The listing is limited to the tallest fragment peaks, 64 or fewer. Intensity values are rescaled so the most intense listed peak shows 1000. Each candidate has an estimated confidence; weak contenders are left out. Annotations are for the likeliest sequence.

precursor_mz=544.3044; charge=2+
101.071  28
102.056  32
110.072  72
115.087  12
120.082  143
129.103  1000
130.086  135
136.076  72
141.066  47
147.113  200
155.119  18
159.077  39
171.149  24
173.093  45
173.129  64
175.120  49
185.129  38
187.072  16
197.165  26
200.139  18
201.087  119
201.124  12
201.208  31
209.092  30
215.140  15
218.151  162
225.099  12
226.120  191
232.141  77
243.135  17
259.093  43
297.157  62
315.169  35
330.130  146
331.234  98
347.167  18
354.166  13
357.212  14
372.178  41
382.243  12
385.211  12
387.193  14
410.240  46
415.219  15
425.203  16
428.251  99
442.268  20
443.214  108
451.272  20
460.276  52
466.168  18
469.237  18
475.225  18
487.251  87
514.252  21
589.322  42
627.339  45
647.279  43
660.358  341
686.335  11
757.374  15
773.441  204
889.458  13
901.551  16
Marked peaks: 147.113: y1 +K; 218.151: y2 +A; 331.234: y3 +L; 460.276: y4 +E; 589.322: y5 +E; 660.358: y6 +A; 773.441: y7 +I; 451.272: y8 2+ +K; 187.072: b2 +AD; 315.169: b3 +K; 428.251: b4 +I; 757.374: b7 +AEE; 129.103: y1-H2O; 130.086: y1-NH3; 200.139: y2-H2O; 201.124: y2-NH3; 442.268: y4-H2O; 297.157: b3-H2O; 410.240: b4-H2O; 159.077: a2; 330.130: internal-AEE; 354.166: internal-EEL-H2O; 357.212: internal-DKI; 372.178: internal-EEL; 443.214: internal-IAEE; 102.056: immonium E
Call: ADKIAEELAK 99%
PTMs: none
Molecular formula: C47H82N12O17
Monoisotopic mass: 1086.5921 Da
Precursor error: +2.0 ppm
Intensity explained: 66%
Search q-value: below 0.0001
Observed mass: 1086.594 Da
Order not fixed by the main ion series: A1-D2

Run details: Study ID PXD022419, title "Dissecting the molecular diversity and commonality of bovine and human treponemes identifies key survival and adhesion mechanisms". enzyme=trypsin. Instrument | Q Exactive.